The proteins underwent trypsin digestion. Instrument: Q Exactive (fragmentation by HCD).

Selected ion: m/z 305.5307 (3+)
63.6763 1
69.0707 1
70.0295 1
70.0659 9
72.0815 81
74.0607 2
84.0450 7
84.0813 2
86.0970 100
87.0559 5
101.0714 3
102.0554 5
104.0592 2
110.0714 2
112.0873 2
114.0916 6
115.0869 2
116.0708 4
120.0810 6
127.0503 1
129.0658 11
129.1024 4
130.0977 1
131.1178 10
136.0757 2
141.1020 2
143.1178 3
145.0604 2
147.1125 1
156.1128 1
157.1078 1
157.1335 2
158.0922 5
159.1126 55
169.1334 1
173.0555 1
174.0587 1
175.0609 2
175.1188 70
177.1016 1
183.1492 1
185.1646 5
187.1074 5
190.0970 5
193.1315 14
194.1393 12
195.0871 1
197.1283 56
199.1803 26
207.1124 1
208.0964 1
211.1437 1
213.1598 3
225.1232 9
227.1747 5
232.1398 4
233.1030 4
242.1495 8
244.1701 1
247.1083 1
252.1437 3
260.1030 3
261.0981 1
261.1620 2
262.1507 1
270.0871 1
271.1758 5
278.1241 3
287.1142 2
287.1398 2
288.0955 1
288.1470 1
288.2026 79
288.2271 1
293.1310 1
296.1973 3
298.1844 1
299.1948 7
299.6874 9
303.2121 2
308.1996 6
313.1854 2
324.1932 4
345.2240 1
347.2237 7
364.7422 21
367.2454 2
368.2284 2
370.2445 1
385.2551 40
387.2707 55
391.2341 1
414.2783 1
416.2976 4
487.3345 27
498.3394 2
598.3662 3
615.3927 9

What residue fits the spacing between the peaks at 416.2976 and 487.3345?
Observed 71.0369, residue mass 71.0371, matched to alanine (A).

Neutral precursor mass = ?
Subtract 1.00728 from the m/z and multiply the result by 3: 913.570 Da.

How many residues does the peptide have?
It has 8 residues.

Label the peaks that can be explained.
  72.0815 imm(V)
  84.0450 imm(Q-NH3)
  84.0813 imm(K-NH3)
  86.0970 imm(L/I)
  101.0714 imm(Q)
  112.0873 imm(R-NH3)
  157.1078 y1-H2O
  158.0922 y1-NH3
  159.1126 a2
  175.1188 y1
  185.1646 int. VL-CO
  187.1074 b2
  213.1598 int. VL
  242.1495 int. LQ
  244.1701 y4 2+
  299.6874 y5-NH3 2+
  303.2121 y2
  308.1996 y5 2+
  313.1854 int. LQA
  364.7422 y6 2+
  414.2783 y7 2+
  416.2976 y3
  487.3345 y4
  598.3662 y5-NH3
  615.3927 y5

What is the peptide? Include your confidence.
1. SVLQALKR | 99%

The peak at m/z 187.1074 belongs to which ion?
m/z 187.1074, ion b2, the first 2 residues (SV), charge 1+.

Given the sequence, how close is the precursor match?
Theoretical m/z 305.5309; mass error -0.7 ppm.

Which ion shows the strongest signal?
m/z 86.0970 is assigned as imm(L/I), that is, the immonium ion of leucine or isoleucine.